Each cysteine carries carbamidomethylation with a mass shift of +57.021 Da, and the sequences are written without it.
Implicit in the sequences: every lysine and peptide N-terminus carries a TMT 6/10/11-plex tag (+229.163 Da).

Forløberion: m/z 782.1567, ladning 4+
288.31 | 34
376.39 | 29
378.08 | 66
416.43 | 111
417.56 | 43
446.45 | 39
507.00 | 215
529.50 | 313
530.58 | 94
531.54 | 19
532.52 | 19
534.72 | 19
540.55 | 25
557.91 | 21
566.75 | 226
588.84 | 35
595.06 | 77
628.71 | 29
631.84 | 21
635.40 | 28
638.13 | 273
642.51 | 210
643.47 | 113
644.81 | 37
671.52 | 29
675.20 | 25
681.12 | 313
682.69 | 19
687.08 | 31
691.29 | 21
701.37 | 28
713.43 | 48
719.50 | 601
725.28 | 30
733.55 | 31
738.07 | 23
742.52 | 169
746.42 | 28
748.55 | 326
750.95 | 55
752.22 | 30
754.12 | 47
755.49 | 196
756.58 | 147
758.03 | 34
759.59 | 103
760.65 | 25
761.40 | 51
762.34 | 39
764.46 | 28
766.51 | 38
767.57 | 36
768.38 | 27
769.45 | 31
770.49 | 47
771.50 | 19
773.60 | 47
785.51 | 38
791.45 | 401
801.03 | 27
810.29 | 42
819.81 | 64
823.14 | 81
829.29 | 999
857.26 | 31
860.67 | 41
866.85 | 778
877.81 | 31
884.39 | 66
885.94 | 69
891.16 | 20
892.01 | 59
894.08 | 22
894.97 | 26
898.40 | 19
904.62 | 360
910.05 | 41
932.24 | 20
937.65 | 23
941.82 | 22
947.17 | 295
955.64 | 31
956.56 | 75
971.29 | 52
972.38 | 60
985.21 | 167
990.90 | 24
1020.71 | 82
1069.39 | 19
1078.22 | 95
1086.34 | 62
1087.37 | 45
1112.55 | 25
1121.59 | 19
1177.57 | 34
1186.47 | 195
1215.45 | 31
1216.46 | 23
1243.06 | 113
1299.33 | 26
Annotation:
866.85,b19³⁺
719.50,b15³⁺
791.45,b17³⁺
681.12,b14³⁺
529.50,y4
947.17,b13-H2O²⁺ or b21³⁺
638.13,b13³⁺
566.75,b6²⁺
642.51,y5
755.49,y6
1186.47,b17²⁺
1243.06,b18²⁺
643.47,y5+i
416.43,y3
759.59,b10²⁺
1078.22,b15²⁺
530.58,y4+i
1020.71,b14²⁺
417.56,y3+i
860.67,b4
446.45,b2
288.31,y2
1299.33,b19²⁺
Possible identities:
  TDKGRDPSSDTYEEDSELLLQIR [high, 99%]
Mods: only the fixed ones
Monoisotopic mass: 3124.5930 Da
Precursor mass error: +1.5 ppm
Matched intensity: 49%
Bonds covered: 12 of 22
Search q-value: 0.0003
Species: Homo sapiens
Observed mass: 3124.598 Da
Order taken from the database: T1-D2, K3-G4, R5-D6, P7-D10, T11-E13, S16-E17, I22-R23

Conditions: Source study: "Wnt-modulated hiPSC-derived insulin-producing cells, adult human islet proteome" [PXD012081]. The sample was obtained from Homo sapiens. Conditions of this sample: run type: fraction series; material: hiPSC-derived pancreatic endocrine cells and adult pancreatic islets (mixed in TMT pool); extract: basic pH reversed-phase peptide fraction. Protease for the digest: trypsin. Acquired on Orbitrap Fusion with CID. MS2 resolution: low (0.5 m/z tolerance).